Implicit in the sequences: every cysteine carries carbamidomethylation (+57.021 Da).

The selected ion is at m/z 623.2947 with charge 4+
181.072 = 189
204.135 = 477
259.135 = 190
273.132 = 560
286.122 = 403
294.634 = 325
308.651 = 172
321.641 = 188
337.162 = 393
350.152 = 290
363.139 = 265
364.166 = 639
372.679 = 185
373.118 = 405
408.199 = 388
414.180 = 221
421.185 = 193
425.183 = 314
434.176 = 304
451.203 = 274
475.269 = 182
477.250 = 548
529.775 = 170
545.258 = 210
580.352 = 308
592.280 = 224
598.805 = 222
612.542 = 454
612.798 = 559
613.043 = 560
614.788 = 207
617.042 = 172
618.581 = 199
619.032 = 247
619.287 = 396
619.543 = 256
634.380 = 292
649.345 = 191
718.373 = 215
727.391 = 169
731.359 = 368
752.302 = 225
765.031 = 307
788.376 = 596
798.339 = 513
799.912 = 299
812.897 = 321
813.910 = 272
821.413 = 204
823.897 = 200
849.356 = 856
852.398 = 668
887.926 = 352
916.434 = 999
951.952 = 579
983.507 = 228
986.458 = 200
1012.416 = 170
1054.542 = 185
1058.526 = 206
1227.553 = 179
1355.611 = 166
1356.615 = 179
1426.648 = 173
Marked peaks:
* 204.135 = y2
* 364.166 = y3
* 477.250 = y4
* 592.280 = y5
* 752.302 = y6
* 849.356 = y7
* 425.183 = y7 2+
* 1012.416 = y8
* 731.359 = y12 2+
* 788.376 = y14 2+
* 823.897 = y15 2+
* 852.398 = y16 2+
* 887.926 = y17 2+
* 916.434 = y18 2+
* 951.952 = y19 2+
* 181.072 = b1
* 451.203 = b4
* 294.634 = b5 2+
* 821.413 = b17 2+
* 363.139 = b3-NH3
* 434.176 = b4-NH3
* 286.122 = b5-NH3 2+
* 321.641 = b6-NH3 2+
* 350.152 = b7-NH3 2+
* 414.180 = b9-NH3 2+
* 812.897 = b17-NH3 2+
* 619.032 = precursor-NH3 4+
* 337.162 = int. AHAG
* 373.118 = int. PCD
* 408.199 = int. QAAH
* 619.287 = precursor-NH3 4+ 13C
* 619.543 = precursor-NH3 4+ 13C2
Sequence: [Carbamyl]-HQAAHAGAGAGGPRPVYPCDLCGK
Posterior probability: 99%
Modified residues: carbamylation on the N-terminus | Elemental formula: C104H160N36O32S2 | Theoretical neutral mass: 2489.1441 Da | Precursor mass error: +2.3 ppm | Intensity explained: 60% | Protein: Zinc finger protein 865 (ZNF865, P0CJ78) | Protein positions: 425-448 | Species: Homo sapiens | Order not fixed by the main ion series: Q2-A4, P13-V16, G23-K24

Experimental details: The origin of the sample is Homo sapiens. Experimental condition: strain: U2OS; treatment: hydroxyurea; time: 24 h; extract: His10-SUMO-2 conjugate purification (denaturing). Cleaved with trypsin. Fragmentation: HCD.